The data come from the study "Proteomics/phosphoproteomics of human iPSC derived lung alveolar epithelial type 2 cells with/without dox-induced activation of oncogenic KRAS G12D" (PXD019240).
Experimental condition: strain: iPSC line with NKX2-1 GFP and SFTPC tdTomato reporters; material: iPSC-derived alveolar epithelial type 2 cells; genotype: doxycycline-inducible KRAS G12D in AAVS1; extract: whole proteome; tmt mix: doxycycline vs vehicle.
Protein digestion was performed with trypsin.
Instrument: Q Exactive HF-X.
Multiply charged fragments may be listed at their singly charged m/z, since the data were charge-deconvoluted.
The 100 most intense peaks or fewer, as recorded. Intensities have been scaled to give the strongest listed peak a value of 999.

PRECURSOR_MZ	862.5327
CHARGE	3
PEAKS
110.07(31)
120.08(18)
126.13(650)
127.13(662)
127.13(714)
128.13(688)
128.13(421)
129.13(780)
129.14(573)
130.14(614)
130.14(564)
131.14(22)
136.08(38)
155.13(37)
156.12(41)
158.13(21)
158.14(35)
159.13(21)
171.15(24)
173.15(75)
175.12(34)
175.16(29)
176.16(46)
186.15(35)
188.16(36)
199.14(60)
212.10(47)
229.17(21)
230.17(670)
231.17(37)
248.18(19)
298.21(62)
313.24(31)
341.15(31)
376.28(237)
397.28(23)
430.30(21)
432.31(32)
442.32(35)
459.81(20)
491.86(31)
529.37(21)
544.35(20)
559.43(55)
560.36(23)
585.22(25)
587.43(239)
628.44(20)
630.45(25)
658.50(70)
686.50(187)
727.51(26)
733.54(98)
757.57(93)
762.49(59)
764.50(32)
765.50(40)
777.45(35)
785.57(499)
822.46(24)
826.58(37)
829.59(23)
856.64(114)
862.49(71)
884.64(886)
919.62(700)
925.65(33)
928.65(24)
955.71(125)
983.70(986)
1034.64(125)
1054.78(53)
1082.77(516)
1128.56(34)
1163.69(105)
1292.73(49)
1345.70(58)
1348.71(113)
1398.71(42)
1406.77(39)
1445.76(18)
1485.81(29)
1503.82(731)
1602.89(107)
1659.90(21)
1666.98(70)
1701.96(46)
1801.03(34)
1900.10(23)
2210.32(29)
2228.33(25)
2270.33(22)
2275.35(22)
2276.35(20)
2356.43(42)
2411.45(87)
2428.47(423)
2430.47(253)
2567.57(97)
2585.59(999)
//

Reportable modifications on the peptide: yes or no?
Yes, the peptide has a TMT 6/10/11-plex tag on the N-terminus, a TMT 6/10/11-plex tag on K1, a TMT 6/10/11-plex tag on K13 and a TMT 6/10/11-plex tag on K14.

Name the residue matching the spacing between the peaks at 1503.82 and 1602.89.
For a gap of 99.07, the match is valine (V), with residue mass 99.07.

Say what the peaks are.
ion	m/z
y(1)	376.28
y(2)	733.54
y(3)	919.62
y(4)	1034.64
y(5)	1163.69
y(6)	1292.73
y(7)	1406.77
y(8)	1503.82
y(9)	1602.89
y(10)	1701.96
y(11)	1801.03
y(12)	1900.10
b(1)	587.43
b(2)	686.50
b(3)	785.57
b(4)	884.64
b(5)	983.70
b(6)	1082.77
b(11)	1666.98
b(13)	2210.32
y(8)-H2O	1485.81
a(1)	559.43
a(2)	658.50
a(3)	757.57
a(4)	856.64
a(5)	955.71
a(6)	1054.78
prec	2585.59
internal VV-CO	171.15
internal VV	199.14
internal PN	212.10
internal VVV	298.21
internal PNE	341.15
internal VVVV	397.28
internal WK(tmt)	544.35
internal PNEED	585.22
intact tag	230.17
reporter ion	126.13
reporter ion	127.13
reporter ion	127.13
reporter ion	128.13
reporter ion	128.13
reporter ion	129.13
reporter ion	129.14
reporter ion	130.14
reporter ion	130.14
reporter ion	131.14
intact tag 13C	231.17

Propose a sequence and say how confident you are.
(tmt)-K(tmt)VVVVVPNEEDWK(tmt)K(tmt), 99%